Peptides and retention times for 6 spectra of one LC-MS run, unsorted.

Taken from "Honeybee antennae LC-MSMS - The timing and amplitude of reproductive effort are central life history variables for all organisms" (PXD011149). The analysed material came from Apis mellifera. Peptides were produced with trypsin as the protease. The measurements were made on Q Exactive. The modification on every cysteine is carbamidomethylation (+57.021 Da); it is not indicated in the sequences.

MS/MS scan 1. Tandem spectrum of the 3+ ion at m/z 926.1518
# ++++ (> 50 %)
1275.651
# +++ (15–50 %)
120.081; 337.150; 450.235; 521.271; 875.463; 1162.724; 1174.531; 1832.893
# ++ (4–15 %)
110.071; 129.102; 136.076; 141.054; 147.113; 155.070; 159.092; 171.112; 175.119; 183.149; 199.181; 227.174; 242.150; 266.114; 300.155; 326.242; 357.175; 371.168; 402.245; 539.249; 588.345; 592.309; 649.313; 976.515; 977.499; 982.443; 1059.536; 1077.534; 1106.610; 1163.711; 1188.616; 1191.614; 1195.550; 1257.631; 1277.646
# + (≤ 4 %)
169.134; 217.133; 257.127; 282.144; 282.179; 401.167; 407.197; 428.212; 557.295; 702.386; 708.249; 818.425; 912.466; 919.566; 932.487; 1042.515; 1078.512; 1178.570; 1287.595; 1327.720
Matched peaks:
y1 +R: 175.12
y3 +VQ: 402.25
y5 +SV: 588.35
y7 +TE: 818.43
y8 +G: 875.46
y9 +T: 976.52
y10 +T: 1077.53
y12 +PT: 1275.65
b2 +IQ: 242.15
b5 +LSD: 557.30
b8 +LQN: 912.47
b9 +F: 1059.54
y12-H2O: 1257.63
b9-NH3: 1042.52
int(PTT-H2O): 282.14
int(PTT): 300.16
int(DLQ): 357.18
imm. F: 120.08
Possible peptides:
1. IQLSDLQNFLSEIPTTTGTESVVQR - very strong
RT: 103.9 min

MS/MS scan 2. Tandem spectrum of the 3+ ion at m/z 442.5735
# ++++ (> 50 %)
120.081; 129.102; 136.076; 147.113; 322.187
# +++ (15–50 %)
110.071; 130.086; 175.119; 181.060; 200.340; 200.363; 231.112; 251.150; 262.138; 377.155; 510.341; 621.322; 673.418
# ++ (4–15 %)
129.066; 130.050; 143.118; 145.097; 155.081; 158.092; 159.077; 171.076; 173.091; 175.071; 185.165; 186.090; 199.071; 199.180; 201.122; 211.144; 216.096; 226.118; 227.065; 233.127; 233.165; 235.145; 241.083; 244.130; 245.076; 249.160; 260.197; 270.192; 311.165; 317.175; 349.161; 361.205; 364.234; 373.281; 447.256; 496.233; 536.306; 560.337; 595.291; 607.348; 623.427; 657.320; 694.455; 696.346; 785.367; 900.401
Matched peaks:
y1 +K: 147.11
y2 +I: 260.20
y3 +L: 373.28
y4 +H: 510.34
y5 +I: 623.43
y6 +A: 694.46
b2 +SQ: 216.10
y1-H2O: 129.10
y1-NH3: 130.09
b2-NH3: 199.07
int(ATA-H2O): 226.12
int(ATA): 244.13
int(AIH): 322.19
int(IHL): 364.23
imm. H: 110.07
Possible peptides:
1. SQEDATAIHLIK - very strong
RT: 26.9 min

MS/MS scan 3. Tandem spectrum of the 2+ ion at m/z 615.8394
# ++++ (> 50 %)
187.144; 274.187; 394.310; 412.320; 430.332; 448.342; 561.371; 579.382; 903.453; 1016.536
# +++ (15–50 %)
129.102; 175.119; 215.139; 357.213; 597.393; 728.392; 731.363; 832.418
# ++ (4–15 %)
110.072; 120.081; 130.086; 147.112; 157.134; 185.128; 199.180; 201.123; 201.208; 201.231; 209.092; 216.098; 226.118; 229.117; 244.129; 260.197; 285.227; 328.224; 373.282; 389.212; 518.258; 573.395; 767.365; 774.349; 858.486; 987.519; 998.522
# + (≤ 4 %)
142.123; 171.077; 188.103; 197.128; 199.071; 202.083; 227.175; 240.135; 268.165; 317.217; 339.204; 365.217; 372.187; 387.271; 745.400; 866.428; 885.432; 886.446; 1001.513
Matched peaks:
y1 +R: 175.12
y2 +V: 274.19
y3 +D: 389.21
y4 +E: 518.26
y6 +NV: 731.36
y7 +T: 832.42
y8 +A: 903.45
y9 +L: 1016.54
b2 +TI: 215.14
b3 +L: 328.22
y3-NH3: 372.19
y8-H2O: 885.43
y9-H2O: 998.52
b2-H2O: 197.13
a2: 187.14
Possible peptides:
1. TILATNVEDVR - very strong
RT: 28.2 min

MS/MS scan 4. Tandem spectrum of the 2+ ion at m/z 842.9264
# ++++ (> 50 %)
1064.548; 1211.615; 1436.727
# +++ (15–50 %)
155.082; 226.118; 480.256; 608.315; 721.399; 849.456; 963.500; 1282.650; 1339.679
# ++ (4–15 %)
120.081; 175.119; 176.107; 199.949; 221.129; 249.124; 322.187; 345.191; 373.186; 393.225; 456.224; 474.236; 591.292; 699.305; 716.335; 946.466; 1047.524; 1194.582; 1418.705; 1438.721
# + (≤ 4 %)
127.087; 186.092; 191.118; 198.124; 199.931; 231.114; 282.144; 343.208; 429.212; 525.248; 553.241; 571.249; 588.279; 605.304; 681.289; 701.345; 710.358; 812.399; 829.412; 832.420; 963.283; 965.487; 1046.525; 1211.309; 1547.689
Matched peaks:
y1 +R: 175.12
y2 +F: 322.19
y3 +A: 393.23
y4 +S: 480.26
y5 +Q: 608.32
y6 +I: 721.40
y7 +Q: 849.46
y8 +N: 963.50
y9 +T: 1064.55
y10 +F: 1211.62
y11 +A: 1282.65
y12 +G: 1339.68
y13 +P: 1436.73
b2 +FT: 249.12
b5 +PGA: 474.24
y5-NH3: 591.29
y8-NH3: 946.47
y9-NH3: 1047.52
y10-NH3: 1194.58
y13-H2O: 1418.71
y13-NH3++: 710.36
b2-H2O: 231.11
b5-H2O: 456.22
a2: 221.13
int(PG-CO): 127.09
int(PG): 155.08
int(PGA): 226.12
int(PGAF): 373.19
int(PGAFTN): 588.28
imm. F: 120.08
Possible peptides:
1. FTPGAFTNQIQSAFR - very strong
RT: 73.2 min

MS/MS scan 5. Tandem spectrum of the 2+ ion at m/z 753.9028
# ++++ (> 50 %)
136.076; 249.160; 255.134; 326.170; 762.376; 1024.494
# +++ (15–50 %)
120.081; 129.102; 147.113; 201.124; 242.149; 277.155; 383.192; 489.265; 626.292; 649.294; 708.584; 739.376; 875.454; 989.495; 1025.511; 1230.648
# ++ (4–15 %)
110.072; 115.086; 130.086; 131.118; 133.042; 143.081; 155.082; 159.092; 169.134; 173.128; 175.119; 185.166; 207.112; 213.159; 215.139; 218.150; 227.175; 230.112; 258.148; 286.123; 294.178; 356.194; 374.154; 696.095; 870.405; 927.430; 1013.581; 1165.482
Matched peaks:
y1 +K: 147.11
y4 +NVE: 489.27
y5 +C: 649.29
y6 +L: 762.38
y7 +I: 875.45
y8 +N: 989.50
y10 +LQ: 1230.65
b2 +YI: 277.16
y1-H2O: 129.10
y1-NH3: 130.09
y2-H2O: 258.15
a2: 249.16
int(IL): 227.18
int(LQ): 242.15
int(LQN): 356.19
imm. C(cam): 133.04
imm. Y: 136.08
Possible peptides:
1. YILQNILCNVEK - very strong
RT: 79.6 min

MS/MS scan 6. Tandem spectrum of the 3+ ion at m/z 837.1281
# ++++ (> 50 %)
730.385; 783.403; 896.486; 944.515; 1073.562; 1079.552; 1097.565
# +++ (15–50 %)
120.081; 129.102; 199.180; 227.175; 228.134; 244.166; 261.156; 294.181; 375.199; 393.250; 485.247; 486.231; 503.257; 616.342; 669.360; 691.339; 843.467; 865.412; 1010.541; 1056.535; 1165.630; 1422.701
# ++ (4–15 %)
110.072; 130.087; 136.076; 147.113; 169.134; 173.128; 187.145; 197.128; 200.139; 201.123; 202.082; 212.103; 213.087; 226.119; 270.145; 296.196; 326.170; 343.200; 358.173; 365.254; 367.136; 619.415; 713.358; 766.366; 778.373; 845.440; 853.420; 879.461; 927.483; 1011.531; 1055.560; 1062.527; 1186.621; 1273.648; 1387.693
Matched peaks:
y1 +K: 147.11
y2 +N: 261.16
y3 +N: 375.20
y4 +Q: 503.26
y5 +L: 616.34
y6 +N: 730.39
y7 +L: 843.47
y8 +T: 944.52
y9 +E: 1073.56
b2 +IL: 227.18
b6: 619.42
y1-H2O: 129.10
y1-NH3: 130.09
y3-NH3: 358.17
y4-H2O: 485.25
y4-NH3: 486.23
y6-NH3: 713.36
y8-NH3: 927.48
y9-NH3: 1056.54
a2: 199.18
int(PV-CO): 169.13
int(SL-CO): 173.13
int(PV): 197.13
int(NL-CO): 200.14
int(SL): 201.12
int(NS): 202.08
int(NL): 228.13
int(PPV): 294.18
int(PVV): 296.20
int(PPVV): 393.25
int(PPVVFE): 669.36
imm. F: 120.08
Possible peptides:
1. ILPPVVFENLNSLETLNLQNNK - very strong
RT: 100.2 min